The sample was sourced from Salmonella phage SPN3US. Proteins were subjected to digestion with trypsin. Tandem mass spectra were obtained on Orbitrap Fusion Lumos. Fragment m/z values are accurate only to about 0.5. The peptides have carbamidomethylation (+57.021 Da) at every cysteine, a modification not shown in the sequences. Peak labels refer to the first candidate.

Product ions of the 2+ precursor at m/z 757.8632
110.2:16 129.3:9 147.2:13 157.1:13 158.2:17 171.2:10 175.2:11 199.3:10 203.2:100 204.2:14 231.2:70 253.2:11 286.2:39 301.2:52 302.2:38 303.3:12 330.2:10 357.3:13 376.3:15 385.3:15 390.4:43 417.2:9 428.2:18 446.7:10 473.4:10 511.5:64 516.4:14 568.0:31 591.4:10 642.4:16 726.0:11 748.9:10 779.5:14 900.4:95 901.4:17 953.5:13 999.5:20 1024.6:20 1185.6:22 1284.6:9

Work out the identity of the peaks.
ion	m/z
y1+ +K	147.2
y3+ +YY	473.4
y7+	900.4
y8+ +V	999.5
y10+ +GE	1185.6
y11+ +V	1284.6
b2+ +MV	231.2
b3+ +V	330.2
b5+ +GE	516.4
b10-H2O+	1024.6
a2+	203.2
p-H2O++	748.9
y7+ isotope	901.4

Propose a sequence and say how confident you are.
MVVGEVPTNDYYK
Assignment confidence: firm